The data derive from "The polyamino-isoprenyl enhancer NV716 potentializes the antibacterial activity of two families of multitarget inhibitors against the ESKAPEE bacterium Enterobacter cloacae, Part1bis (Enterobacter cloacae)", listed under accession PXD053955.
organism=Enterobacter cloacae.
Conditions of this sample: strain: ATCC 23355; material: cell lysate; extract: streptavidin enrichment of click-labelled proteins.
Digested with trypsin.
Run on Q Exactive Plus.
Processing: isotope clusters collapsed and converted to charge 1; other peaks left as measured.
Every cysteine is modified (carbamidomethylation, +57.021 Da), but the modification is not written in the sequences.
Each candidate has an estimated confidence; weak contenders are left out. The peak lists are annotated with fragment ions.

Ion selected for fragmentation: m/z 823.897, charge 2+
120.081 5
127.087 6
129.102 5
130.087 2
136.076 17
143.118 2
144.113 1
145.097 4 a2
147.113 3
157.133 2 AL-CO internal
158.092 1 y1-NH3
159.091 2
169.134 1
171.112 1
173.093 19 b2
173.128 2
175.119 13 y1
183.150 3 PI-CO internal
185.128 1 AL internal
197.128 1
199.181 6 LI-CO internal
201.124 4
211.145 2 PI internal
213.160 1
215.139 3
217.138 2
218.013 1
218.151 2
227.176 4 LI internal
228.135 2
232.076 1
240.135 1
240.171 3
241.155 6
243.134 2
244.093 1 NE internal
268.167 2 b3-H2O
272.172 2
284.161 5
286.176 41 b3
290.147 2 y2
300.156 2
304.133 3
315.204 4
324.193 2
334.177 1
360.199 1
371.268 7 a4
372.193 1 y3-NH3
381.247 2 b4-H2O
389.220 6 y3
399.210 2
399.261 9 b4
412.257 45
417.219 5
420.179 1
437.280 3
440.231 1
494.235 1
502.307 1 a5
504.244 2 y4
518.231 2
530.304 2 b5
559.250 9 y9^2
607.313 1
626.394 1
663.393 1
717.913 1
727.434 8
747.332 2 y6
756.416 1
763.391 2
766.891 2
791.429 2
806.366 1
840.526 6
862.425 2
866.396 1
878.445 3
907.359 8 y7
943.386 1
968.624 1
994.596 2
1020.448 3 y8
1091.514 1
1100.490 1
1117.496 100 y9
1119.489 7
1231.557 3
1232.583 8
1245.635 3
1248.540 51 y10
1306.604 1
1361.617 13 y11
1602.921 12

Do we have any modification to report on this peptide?
No.

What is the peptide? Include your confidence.
TALIMPICNEDVDR
How sure: 99%
Also possible: none in contention

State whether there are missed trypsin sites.
Missed sites: 0.

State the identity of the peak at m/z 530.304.
What appears at m/z 530.304 is b5, namely the first 5 residues (TALIM), charge 1+.